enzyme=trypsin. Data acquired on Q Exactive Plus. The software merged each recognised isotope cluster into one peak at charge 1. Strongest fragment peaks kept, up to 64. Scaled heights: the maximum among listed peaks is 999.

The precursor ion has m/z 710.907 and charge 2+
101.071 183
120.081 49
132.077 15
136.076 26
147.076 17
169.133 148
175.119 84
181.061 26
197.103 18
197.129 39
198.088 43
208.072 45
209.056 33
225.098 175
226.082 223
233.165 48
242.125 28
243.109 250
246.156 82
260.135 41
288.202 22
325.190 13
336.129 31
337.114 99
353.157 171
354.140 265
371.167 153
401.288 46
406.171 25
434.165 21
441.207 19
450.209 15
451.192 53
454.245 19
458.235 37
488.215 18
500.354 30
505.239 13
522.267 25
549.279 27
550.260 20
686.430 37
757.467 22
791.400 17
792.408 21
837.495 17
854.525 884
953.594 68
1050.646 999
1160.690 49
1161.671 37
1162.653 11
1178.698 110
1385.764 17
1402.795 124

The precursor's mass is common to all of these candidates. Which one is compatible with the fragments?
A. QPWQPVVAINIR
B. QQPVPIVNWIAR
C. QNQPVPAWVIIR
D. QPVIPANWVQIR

Best fit: C
Matched b and y fragment ions: 2 for A, 2 for B, 12 for C and 3 for D.

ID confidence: secure
Explained peaks: a_1+ at 101.071 | int PV-CO at 169.133 | y_1+ at 175.119 | int PV at 197.129 | b_2-H2O+ at 225.098 | b_2-NH3+ at 226.082 | b_2+ at 243.109 | y_2+ at 288.202 | int QPV at 325.190 | b_3-H2O+ at 353.157 | b_3-NH3+ at 354.140 | b_3+ at 371.167 | y_3+ at 401.288 | b_4-H2O+ at 450.209 | b_4-NH3+ at 451.192 | int VPAW at 454.245 | y_4+ at 500.354 | b_5-H2O+ at 549.279 | b_5-NH3+ at 550.260 | y_5+ at 686.430 | y_6+ at 757.467 | y_7-NH3+ at 837.495 | y_7+ at 854.525 | y_8+ at 953.594 | y_9+ at 1050.646 | y_10-NH3+ at 1161.671 | y_10+ at 1178.698